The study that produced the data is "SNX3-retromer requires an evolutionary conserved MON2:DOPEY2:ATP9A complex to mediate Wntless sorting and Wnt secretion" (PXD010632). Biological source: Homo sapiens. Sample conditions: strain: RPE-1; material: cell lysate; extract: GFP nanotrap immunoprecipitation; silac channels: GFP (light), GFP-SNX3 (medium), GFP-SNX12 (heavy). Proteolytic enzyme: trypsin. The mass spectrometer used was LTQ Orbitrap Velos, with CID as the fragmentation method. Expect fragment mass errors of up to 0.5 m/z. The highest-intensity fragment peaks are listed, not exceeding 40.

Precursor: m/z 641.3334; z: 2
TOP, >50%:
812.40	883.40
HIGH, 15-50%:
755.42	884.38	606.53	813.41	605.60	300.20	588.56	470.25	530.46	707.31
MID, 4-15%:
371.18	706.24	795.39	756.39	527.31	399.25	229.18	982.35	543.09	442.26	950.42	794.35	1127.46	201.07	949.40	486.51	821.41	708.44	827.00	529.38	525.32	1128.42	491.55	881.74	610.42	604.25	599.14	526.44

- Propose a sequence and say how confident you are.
  1. DLAVAGPEM(+15.99)QVK(+8.01) 0.99

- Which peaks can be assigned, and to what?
  812.40: y7, 883.40: y8, 755.42: y6, 884.38: y8 isotope, 813.41: y7 isotope, 300.20: b3, 470.25: b5, 371.18: a4, 795.39: y7-NH3, 756.39: y6 isotope, 527.31: b6, 399.25: b4, 229.18: b2, 442.26: a5 or y8 2+, 794.35: y7-H2O, 1127.46: b11, 201.07: a2, 529.38: y4, 1128.42: b11 isotope

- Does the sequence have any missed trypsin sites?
  The peptide contains none.